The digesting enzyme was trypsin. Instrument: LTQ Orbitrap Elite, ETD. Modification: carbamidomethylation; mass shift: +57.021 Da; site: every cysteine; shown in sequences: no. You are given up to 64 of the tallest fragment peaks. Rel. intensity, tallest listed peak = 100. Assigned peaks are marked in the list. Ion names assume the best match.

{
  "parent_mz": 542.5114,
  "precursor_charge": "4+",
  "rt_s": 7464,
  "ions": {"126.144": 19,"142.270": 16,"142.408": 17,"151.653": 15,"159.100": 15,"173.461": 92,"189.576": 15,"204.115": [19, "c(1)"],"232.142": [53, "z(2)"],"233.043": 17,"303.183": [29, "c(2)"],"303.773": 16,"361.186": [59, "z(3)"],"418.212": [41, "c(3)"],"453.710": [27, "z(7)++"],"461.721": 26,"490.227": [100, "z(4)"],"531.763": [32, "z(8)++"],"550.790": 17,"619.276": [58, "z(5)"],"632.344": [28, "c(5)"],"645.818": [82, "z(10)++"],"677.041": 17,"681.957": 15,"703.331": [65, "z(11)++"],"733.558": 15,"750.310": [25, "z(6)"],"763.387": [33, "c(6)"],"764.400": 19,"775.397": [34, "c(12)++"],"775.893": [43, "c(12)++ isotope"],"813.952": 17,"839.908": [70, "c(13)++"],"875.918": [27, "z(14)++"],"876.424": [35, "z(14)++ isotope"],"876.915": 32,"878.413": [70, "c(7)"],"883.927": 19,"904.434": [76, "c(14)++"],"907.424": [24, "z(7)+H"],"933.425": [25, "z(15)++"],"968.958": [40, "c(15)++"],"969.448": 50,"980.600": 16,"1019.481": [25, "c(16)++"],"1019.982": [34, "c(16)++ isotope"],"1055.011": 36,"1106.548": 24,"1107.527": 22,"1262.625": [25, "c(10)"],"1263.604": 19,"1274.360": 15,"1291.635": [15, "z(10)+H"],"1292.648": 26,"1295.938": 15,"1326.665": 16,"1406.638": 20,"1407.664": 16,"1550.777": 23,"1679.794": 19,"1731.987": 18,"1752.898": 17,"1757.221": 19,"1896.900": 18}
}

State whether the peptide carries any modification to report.
Nope.

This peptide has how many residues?
Length: 17 residues.

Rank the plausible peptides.
WVDLTMDDIRRMEEETK, almost certain

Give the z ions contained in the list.
z2, z3, z4, z5, z6, z7, z8, z10, z11, z14 and z15.